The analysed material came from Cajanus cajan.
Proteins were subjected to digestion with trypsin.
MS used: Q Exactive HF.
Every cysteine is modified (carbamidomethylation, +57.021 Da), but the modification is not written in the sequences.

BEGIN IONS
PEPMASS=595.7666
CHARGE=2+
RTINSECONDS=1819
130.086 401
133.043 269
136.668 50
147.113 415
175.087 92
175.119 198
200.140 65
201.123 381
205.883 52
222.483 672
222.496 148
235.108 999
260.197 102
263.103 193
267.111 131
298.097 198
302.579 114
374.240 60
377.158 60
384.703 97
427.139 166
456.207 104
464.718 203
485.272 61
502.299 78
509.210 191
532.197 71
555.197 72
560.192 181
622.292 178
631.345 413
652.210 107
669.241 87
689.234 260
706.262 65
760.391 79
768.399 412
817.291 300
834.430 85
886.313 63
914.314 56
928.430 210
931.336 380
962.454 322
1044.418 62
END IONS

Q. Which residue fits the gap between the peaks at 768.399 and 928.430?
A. Delta = 160.031; match: cysteine (C) with carbamidomethylation (residue mass 160.031).

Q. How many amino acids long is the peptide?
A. 9 amino acid residues.

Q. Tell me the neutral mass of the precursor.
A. The expression (m/z − 1.00728) × 2 evaluates to 1189.519 Da.

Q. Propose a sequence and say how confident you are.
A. DFCHEQNIK
Confidence in the match: confident

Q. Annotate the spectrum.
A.
  147.113 y1
  260.197 y2
  374.240 y3
  502.299 y4
  631.345 y5
  768.399 y6
  384.703 y6²⁺
  928.430 y7
  464.718 y7²⁺
  263.103 b2
  560.192 b4
  689.234 b5
  817.291 b6
  931.336 b7
  1044.418 b8
  130.086 y1-NH3
  485.272 y4-NH3
  456.207 y7-NH3²⁺
  914.314 b7-NH3
  235.108 a2
  532.197 a4
  267.111 int. HE
  298.097 int. CH
  427.139 int. CHE
  509.210 int. HEQN
  555.197 int. CHEQ
  133.043 Imm-C(cam)

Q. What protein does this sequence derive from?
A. 3-isopropylmalate dehydratase (KK1_006227, A0A151U2U8), residues 84 to 92.

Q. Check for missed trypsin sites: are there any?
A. None present.